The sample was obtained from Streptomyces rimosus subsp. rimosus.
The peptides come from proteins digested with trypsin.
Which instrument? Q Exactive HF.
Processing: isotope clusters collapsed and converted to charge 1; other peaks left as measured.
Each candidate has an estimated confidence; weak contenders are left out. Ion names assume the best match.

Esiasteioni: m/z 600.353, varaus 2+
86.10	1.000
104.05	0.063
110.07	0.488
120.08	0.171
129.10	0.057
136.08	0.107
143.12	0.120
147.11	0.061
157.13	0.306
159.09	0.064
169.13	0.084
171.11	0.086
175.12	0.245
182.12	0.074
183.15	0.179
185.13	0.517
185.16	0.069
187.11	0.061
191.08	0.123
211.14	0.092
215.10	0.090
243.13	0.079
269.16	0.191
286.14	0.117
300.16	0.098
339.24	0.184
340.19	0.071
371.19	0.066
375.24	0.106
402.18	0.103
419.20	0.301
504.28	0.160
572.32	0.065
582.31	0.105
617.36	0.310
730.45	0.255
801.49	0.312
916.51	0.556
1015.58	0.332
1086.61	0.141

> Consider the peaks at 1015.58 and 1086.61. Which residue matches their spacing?
A difference of 71.03 is observed; it matches alanine (A), residue mass 71.04.

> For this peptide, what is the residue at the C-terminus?
R, that is, arginine.

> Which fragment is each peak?
y1 (175.12), y3 (375.24), y4 (504.28), y5 (617.36), y6 (730.45), y7 (801.49), y8 (916.51), y9 (1015.58), y10 (1086.61), b2 (185.13), a2 (157.13), internal AV-CO (143.12), internal AV (171.11), internal VD-CO (187.11), internal VD (215.10), internal LE (243.13), internal AVD (286.14), internal DAL (300.16), immonium L/I (86.10)

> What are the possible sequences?
LAVDALLELSR [secure]

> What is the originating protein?
Uncharacterized protein (SRIMR7_21585, A0ABY3Z4Q3), residues 544 to 554.

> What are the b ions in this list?
b2.

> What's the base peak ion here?
The ion immonium L/I accounts for m/z 86.10: the immonium ion of leucine or isoleucine.

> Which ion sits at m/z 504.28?
m/z 504.28 is due to y4, that is, the last 4 residues (ELSR), charge 1+.